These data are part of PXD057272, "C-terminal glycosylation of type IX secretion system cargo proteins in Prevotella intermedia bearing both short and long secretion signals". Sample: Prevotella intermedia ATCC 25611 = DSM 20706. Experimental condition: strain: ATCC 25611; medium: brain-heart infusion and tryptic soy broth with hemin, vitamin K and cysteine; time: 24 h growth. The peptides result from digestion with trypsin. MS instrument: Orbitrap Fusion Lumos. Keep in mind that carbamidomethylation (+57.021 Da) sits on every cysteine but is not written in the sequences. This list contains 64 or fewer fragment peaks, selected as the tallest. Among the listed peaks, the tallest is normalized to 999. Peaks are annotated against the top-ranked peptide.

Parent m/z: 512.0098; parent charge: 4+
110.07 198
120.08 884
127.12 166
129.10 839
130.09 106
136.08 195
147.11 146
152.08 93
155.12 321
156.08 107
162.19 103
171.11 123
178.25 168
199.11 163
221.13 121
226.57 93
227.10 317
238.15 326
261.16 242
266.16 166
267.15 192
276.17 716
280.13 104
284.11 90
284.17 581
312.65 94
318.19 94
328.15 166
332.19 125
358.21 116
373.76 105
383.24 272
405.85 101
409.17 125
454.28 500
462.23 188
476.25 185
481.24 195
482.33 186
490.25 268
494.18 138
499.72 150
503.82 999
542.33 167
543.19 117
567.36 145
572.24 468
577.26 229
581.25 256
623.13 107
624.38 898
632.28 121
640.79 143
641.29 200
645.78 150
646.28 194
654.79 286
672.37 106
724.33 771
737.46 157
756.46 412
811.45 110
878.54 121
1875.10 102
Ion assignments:
110.07 → immonium H
120.08 → immonium F
129.10 → y1-H2O
130.09 → y1-NH3
136.08 → immonium Y
147.11 → y1
152.08 → a1
266.16 → y2-H2O
267.15 → y2-NH3
284.17 → y2
328.15 → int. PET
383.24 → y3
454.28 → y4
543.19 → b4
567.36 → y5
572.24 → b9-H2O++
581.25 → b9++
624.38 → y6
645.78 → b10-H2O++
646.28 → b10-H2O++ iso1
654.79 → b10++
737.46 → y7
Candidate: [Acetyl]-HM[Oxidation]SEKYPETFIGIAVHK
Chance of being right: 80%
Also possible: something unlisted - 20%
Observed mass: 2044.010 Da